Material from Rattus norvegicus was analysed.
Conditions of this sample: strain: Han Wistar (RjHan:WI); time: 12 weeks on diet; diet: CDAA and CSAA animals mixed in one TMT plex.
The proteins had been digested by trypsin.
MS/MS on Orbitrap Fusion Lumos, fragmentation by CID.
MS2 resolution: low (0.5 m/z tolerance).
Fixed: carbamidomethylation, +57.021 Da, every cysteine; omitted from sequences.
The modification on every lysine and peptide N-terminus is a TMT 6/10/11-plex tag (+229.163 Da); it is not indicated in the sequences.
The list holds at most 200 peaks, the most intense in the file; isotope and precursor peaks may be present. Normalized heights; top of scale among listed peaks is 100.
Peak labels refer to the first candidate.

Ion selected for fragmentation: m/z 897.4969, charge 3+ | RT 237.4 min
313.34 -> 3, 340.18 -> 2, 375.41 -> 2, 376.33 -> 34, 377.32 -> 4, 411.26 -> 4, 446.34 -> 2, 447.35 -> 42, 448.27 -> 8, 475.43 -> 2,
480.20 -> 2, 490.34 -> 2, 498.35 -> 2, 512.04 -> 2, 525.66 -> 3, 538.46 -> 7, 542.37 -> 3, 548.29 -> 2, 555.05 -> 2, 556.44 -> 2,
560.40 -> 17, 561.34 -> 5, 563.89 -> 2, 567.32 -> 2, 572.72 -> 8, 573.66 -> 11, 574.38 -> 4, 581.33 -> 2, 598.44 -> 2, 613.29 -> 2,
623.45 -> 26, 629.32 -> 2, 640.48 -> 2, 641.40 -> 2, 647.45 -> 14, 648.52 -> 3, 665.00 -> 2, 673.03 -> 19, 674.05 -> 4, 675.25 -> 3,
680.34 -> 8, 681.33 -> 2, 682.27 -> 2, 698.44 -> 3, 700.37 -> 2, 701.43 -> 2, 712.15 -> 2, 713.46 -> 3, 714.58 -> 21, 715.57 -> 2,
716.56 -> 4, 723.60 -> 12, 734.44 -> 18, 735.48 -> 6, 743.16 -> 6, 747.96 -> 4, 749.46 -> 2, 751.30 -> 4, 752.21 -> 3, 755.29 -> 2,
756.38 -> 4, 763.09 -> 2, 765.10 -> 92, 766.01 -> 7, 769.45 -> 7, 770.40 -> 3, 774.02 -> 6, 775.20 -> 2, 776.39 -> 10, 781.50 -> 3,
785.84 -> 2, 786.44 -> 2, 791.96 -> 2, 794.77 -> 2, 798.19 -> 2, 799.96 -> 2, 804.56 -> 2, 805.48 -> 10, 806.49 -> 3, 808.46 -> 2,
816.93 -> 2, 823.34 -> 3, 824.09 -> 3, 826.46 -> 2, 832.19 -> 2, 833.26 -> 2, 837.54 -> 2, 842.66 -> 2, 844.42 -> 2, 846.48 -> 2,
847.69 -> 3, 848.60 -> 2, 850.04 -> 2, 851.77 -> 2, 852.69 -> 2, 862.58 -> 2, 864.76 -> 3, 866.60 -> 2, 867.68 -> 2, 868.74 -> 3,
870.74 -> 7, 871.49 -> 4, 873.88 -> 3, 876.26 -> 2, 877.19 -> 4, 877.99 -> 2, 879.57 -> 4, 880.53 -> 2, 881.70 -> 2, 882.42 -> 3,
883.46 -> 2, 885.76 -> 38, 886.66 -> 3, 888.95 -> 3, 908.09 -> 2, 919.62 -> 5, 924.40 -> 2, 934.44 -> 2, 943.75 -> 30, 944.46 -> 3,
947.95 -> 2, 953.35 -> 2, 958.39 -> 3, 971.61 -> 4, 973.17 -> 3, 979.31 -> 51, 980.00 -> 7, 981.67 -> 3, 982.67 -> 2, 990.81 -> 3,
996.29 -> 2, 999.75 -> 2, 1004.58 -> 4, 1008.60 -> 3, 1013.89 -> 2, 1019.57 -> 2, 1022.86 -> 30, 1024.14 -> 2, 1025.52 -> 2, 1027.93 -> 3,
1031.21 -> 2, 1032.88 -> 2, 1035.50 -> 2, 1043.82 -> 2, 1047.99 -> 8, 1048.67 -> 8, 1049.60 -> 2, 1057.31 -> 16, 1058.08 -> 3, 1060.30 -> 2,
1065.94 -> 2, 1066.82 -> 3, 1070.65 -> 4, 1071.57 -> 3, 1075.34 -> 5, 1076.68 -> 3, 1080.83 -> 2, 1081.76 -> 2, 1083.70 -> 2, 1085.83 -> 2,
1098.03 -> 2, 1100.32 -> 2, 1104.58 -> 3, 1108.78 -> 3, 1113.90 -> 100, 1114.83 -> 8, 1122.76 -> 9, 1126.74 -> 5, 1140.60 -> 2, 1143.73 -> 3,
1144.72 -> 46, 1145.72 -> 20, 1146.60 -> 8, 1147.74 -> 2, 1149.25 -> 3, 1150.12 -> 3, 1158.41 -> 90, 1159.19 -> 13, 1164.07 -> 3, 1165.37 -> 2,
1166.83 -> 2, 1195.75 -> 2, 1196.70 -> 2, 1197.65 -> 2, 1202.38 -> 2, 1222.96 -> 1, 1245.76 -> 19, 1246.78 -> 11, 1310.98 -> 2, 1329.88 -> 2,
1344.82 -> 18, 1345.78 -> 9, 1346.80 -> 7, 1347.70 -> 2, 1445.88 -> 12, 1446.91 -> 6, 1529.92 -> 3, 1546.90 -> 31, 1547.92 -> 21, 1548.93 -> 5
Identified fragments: y1 +K 376.33; y2 +A 447.35; y3 +L 560.40; y4 +S 647.45; y5 +S 734.44; y6 +A 805.48; y9 +PEI 1144.72; y10 +T 1245.76; y14²⁺ 808.46; b6 776.39; b8 +PM 1004.58; b12 1344.82; b12²⁺ 673.03; b14 +TT 1546.90; b17²⁺ +PEI 943.75; b18²⁺ +A 979.31; b19²⁺ +S 1022.86; b21²⁺ +SL 1122.76; b22²⁺ +A 1158.41; y9-H2O 1126.74; b14-H2O²⁺ 765.10; b20-H2O²⁺ 1057.31; b21-H2O²⁺ 1113.90; b11²⁺ or y10²⁺ 623.45; b13-H2O²⁺ or y12-H2O²⁺ 714.58; y12²⁺ or b13²⁺ 723.60; y12 or b13 1445.88; y1 isotope 377.32; y2 isotope 448.27; y3 isotope 561.34; y4 isotope 648.52; y5 isotope 735.48; y6 isotope 806.49; y9 isotope 1145.72; y10 isotope 1246.78; b12 isotope 1345.78; b14 isotope 1547.92
Assignment: GIGN[Deamidated]GFPMAAVVTTPEIASSLAK - 0.80; other - 0.20